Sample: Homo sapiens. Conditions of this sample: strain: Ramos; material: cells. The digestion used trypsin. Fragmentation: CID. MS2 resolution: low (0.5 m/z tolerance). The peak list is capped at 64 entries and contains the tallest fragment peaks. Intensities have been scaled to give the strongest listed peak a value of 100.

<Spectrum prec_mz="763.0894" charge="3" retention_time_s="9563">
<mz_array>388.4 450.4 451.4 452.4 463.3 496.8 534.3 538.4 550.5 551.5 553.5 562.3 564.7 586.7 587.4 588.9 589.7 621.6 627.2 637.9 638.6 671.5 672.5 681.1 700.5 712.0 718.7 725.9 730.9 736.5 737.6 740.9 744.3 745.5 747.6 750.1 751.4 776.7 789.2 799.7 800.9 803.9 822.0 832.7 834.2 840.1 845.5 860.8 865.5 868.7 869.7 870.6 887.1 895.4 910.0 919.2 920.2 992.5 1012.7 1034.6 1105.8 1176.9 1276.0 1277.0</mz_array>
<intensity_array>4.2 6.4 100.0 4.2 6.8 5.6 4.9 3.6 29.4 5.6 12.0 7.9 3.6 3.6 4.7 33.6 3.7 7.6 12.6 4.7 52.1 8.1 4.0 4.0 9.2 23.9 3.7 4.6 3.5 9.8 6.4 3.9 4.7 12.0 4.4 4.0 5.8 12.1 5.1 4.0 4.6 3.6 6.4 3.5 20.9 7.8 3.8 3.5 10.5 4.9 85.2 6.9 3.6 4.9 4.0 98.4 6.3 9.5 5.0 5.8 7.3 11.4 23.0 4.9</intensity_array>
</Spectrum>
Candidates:
- (tmtpro)-TNPDM(ox)LLAVFEDAVK(tmtpro) (prob. 99%)
Elemental formula: C90[13C]14H169N19[15N]4O31S; Calculated mass: 2286.2427 Da; Error: +1.6 ppm; Explained intensity: 71%; Bonds covered: 9 of 14; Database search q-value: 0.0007; Protein match: Zinc finger C3H1 domain-containing protein (ZFC3H1, O60293); Protein positions: 1571-1585; Species: Homo sapiens; Measured neutral mass: 2286.246 Da
Fragment ions:
- y1, 451.4
- y1 13C, 452.4
- y2, 550.5
- y2 13C, 551.5
- b7++, 553.5
- b8++, 588.9
- y3, 621.6
- b9++, 638.6
- b10++, 712.0
- y4, 736.5
- b11++, 776.7
- b12++, 834.2
- y5, 865.5
- b13++, 869.7
- b14++, 919.2
- b6, 992.5
- y6, 1012.7
- b7, 1105.8
- b8, 1176.9
- b9, 1276.0
- b9 13C, 1277.0